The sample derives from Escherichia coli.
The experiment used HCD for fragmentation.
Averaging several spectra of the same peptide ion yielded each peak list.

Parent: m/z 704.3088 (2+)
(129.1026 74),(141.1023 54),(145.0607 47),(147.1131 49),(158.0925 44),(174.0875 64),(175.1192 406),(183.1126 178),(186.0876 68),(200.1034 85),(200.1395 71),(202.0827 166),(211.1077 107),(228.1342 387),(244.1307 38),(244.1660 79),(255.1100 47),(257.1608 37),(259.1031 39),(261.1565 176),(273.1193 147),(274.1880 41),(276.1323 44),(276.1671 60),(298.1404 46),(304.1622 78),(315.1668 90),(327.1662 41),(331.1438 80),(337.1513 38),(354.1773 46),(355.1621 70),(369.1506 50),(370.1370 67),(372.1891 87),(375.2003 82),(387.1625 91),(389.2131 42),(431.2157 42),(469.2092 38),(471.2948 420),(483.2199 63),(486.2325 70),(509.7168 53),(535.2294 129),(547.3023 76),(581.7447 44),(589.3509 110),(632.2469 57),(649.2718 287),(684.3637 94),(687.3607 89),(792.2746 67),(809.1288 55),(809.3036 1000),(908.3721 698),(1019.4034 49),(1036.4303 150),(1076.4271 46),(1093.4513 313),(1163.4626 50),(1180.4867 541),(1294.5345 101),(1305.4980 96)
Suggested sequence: INSGQVC(cam)NC(cam)AER
Match probability: 0.99
PTMs: carbamidomethylation on C7 and carbamidomethylation on C9
Chemical formula: C53H90N20O21S2
Monoisotopic mass: 1406.6031 Da
Intensity explained: 72%
Bond coverage: 11 of 11
Source protein: Lactaldehyde dehydrogenase (aldA, P25553)
Residues: 279-290
Species: Escherichia coli
Residues whose order the peaks leave open: none
Annotation: internal SG = 145.0607, y1-NH3 = 158.0925, internal NS-CO = 174.0875, y1 = 175.1192, internal GQ = 186.0876, a2 = 200.1395, internal NS = 202.0827, b2-NH3 = 211.1077, b2 = 228.1342, internal SGQ-H2O = 255.1100, internal NSG = 259.1031, internal SGQ = 273.1193, b3-NH3 = 298.1404, y2 = 304.1622, b3 = 315.1668, b4-H2O = 354.1773, b4-NH3 = 355.1621, b4 = 372.1891, y3 = 375.2003, internal NSGQ = 387.1625, b5-NH3 = 483.2199, y8-H2O++ = 509.7168, y4 = 535.2294, y10-H2O++ = 581.7447, y5-NH3 = 632.2469, y5 = 649.2718, y6-NH3 = 792.2746, y6 = 809.3036, y7 = 908.3721, y8-NH3 = 1019.4034, y8 = 1036.4303, y9-NH3 = 1076.4271, y9 = 1093.4513, y10-NH3 = 1163.4626, y10 = 1180.4867, y11 = 1294.5345